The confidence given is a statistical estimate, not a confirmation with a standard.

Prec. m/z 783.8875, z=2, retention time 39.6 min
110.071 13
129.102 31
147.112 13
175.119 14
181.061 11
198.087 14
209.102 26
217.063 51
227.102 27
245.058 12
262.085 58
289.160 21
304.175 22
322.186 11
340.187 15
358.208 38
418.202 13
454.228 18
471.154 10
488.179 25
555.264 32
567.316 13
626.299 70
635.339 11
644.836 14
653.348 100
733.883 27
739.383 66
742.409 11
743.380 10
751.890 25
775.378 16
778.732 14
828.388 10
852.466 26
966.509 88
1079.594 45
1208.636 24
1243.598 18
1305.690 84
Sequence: M(ox)NPEINIIAHENR (0.99)
Mods: oxidation on M1 | Molecular formula: C65H107N21O22S | Error: -1.0 ppm | Source protein: E1 ubiquitin-activating enzyme (A0A7M7T829) | Position in protein: 535-547
Fragment assignments: imm(H) 110.071, y1 175.119, b2-CH4SO 198.087, internal-AH 209.102, internal-PE 227.102, b2-NH3 245.058, b2 262.085, y2 289.160, internal-IAH 322.186, internal-PEI 340.187, y3 418.202, internal-NPEI 454.228, b4-NH3 471.154, b4 488.179, y4 555.264, internal-PEINI 567.316, y5 626.299, y11-NH3++ 644.836, y11++ 653.348, y6 739.383, precursor-CH4SO++ 751.890, precursor-NH3++ 775.378, b7 828.388, y7 852.466, y8 966.509, y9 1079.594, y10 1208.636, y11 1305.690

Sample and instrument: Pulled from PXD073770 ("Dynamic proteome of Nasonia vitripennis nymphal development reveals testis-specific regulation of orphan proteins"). This sample is of Nasonia vitripennis origin. Proteins were subjected to digestion with trypsin. Instrument: Q Exactive HF.